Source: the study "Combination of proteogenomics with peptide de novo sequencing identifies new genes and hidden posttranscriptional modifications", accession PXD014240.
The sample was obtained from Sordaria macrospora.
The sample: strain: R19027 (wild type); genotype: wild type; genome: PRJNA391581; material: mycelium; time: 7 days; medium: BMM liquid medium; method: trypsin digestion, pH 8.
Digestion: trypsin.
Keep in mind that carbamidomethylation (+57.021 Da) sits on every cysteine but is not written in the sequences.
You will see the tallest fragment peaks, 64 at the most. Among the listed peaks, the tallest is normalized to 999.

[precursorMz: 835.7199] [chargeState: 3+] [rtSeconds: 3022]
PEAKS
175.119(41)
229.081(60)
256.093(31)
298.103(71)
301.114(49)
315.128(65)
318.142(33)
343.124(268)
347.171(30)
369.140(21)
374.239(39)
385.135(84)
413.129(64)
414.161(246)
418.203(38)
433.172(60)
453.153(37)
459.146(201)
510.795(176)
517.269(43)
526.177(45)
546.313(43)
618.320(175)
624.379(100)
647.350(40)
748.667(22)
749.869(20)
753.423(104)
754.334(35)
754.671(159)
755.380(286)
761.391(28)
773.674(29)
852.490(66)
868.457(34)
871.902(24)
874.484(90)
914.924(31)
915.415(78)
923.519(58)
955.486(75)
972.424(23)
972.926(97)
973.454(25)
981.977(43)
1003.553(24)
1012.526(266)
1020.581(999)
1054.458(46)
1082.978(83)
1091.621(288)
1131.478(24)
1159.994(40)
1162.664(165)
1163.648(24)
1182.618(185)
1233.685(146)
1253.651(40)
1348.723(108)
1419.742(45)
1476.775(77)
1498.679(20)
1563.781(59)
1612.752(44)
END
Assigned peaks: 374.239 [y3], 624.379 [y5], 753.423 [y6], 852.490 [y7], 923.519 [y8], 1020.581 [y9], 510.795 [y9^2], 1091.621 [y10], 546.313 [y10^2], 1162.664 [y11], 1233.685 [y12], 1348.723 [y13], 1419.742 [y14], 1476.775 [y15], 981.977 [y20^2], 229.081 [b2], 343.124 [b3], 414.161 [b4], 1003.553 [y9-NH3], 526.177 [b5-NH3], 315.128 [a3], 301.114 [DNA internal], 647.350 [PAVEHL internal]
Rank 1: (+42.01)-ADNAENGNNSGADAAAPAVEHLNIK [high, 90%]
Modified residues: acetylation on the N-terminus | Mass error: -5.9 ppm | Explained intensity: 54% | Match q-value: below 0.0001 | Source protein: Ubiquitin-like domain-containing protein (SMACR_08473, A0A8S8ZGP5) | Protein's organism: Sordaria macrospora | Precursor neutral mass: 2504.138 Da
Further peaks fit a co-eluting peptide: WGPGYDSEDDEAGLGSIHTVNER, 3+, precursor 835.37. Ions: 175.119 [y1], 418.203 [y3], 517.269 [y4], 618.320 [y5], 755.380 [y6], 868.457 [y7], 1182.618 [y11], 1253.651 [y12], 1612.752 [y15]